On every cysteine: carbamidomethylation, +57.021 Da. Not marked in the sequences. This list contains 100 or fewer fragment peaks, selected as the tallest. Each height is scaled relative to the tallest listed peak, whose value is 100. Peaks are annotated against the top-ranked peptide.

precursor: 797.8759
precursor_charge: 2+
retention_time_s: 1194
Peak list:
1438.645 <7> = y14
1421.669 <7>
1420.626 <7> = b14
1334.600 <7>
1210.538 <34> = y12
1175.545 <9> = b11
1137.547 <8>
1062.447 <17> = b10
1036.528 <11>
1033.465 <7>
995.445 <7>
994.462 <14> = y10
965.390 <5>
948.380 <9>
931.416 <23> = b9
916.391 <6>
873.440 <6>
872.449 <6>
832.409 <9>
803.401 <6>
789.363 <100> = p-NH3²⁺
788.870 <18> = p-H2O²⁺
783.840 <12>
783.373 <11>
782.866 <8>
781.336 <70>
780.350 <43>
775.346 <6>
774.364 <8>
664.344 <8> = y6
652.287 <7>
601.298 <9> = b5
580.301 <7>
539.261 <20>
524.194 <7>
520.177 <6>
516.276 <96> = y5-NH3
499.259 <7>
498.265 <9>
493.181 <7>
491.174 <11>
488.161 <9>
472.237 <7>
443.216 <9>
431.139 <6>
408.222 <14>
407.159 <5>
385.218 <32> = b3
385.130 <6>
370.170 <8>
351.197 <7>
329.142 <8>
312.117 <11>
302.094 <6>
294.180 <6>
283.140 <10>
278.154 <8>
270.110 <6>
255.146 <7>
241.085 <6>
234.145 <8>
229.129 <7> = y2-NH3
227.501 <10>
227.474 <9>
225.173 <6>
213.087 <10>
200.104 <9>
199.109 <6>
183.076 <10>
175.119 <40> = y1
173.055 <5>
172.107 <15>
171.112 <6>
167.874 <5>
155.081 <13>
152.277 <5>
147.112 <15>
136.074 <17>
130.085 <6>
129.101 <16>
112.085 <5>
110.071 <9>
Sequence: RLDSEGGSEMLSSAR (confident)
Mods: none; Calculated mass: 1593.7417 Da; Backbone bonds with an ion: 7 of 14; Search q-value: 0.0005; From protein: ENDOD1 protein (ENDOD1, A7YY77); Protein's organism: Bos taurus; Precursor neutral mass: 1593.737 Da; Residues whose order the peaks leave open: L2-D3, S4-E5, G6-E9, S12-A14

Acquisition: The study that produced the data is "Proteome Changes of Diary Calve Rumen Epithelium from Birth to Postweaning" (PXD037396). Species sampled: Bos taurus. The study follows how the rumen epithelium of dairy calves changes in protein make-up from birth to after weaning. Male Holstein calves were sampled at day 0, 30, 60 and 90 of age, five per age. Their rumen epithelium was profiled by label-free shotgun proteomics. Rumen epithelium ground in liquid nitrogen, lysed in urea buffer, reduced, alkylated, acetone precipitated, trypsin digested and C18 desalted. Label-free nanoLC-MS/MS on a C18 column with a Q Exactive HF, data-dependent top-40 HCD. Enzymatic digestion was performed using trypsin. The fragmentation method was HCD, and the measurements were made on Q Exactive HF.